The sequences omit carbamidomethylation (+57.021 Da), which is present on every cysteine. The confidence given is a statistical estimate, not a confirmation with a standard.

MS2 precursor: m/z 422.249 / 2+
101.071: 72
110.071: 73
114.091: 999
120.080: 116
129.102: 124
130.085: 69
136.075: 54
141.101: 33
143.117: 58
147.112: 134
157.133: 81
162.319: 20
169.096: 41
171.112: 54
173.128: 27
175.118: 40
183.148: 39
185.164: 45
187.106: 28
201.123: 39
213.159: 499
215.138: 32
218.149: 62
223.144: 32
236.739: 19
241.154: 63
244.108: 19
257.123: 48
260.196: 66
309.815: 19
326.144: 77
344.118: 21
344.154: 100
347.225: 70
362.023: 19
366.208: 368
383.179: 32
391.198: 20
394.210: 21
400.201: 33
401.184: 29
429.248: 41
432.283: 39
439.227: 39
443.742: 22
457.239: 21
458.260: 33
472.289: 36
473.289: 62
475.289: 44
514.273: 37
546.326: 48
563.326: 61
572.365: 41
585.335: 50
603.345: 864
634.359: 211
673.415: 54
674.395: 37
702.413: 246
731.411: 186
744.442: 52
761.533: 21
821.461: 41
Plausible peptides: {"(+42.01)-VVGAQSLK": 0.99}
Modifications: acetylation on the N-terminus
Formula: C37H66N10O12
Calculated monoisotopic mass: 842.4862 Da
Intensity explained: 60%
Protein: 6-phosphogluconate dehydrogenase, decarboxylating (PGD, P52209)
Position in protein: 52-59
Protein's organism: Homo sapiens
Neutral mass: 842.483 Da
Stretches of unproven order: none
Labelled peaks: 114.091 = a1; 603.345 = y6; 213.159 = a2; 702.413 = y7; 147.112 = y1; 129.102 = y1-H2O; 344.154 = int(GAQS); 101.071 = imm(Q); 347.225 = y3; 130.085 = y1-NH3; 260.196 = y2; 241.154 = b2; 585.335 = y6-H2O; 257.123 = int(GAQ); 546.326 = y5; 475.289 = y4; 201.123 = int(SL); 458.260 = y4-NH3; 223.144 = b2-H2O; 173.128 = int(SL-CO)

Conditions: Sampled organism(s): Homo sapiens. The enzyme used for digestion was trypsin. Ion dissociation was performed by HCD.